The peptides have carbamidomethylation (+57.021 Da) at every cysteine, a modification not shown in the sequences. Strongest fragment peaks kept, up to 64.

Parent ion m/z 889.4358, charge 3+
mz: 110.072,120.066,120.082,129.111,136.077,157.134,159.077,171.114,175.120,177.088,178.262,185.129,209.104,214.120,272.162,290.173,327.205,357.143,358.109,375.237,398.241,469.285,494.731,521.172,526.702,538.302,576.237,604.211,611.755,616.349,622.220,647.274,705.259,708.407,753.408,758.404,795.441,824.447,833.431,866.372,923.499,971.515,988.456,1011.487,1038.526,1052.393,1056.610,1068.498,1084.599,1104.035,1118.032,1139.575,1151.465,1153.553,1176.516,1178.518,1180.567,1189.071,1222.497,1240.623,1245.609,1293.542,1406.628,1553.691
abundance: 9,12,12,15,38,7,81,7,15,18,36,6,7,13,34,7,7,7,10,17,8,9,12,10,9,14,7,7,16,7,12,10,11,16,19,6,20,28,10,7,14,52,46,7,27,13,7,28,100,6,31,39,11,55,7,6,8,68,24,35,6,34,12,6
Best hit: AAALAAFHAFIPGSDAEENHDVAALGT
ID confidence: high, 99%
Also possible: -
Modifications: none
Theoretical neutral mass: 2665.2772 Da
Precursor error: +3.1 ppm
Matched intensity: 52%
Protein match: Lysophospholipase L2 protein (pldB, Q2K4A8)
Position in protein: 298-324
Measured neutral mass: 2665.286 Da
Order taken from the database: A6-F7, P12-D21
Fragment matches: 120.066 is y1, 177.088 is y2, 290.173 is y3, 214.120 is b3, 327.205 is b4, 398.241 is b5, 616.349 is b7, 753.408 is b8, 824.447 is b9, 971.515 is b10, 1084.599 is b11, 1068.498 is b21++, 1118.032 is b22++, 1153.553 is b23++, 1189.071 is b24++, 1245.609 is b25++, 159.077 is y2-H2O, 272.162 is y3-H2O, 1180.567 is b24-NH3++, 1056.610 is a11, 157.134 is int(AL-CO), 171.114 is int(VA), 185.129 is int(AL), 209.104 is int(HA), 357.143 is int(PGSD), 110.072 is Imm-H, 120.082 is Imm-F

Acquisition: Species sampled: Rhizobium etli CFN 42. Comparative proteomics of Rhizobium etli CFN42 grown free-living for 6 h in ammonium-succinate minimal medium versus bacteroids isolated from Phaseolus vulgaris nodules at 18 days post-inoculation. Protein profiles were used to identify condition-specific isoenzymes and to infer transcriptional regulatory networks for each state. Sample details: strain: CFN42; material: bacteroids from root nodules; setting: symbiosis with Phaseolus vulgaris; time: 18 days post-inoculation. The enzyme used for digestion was trypsin. Recorded with HCD fragmentation (instrument: LTQ).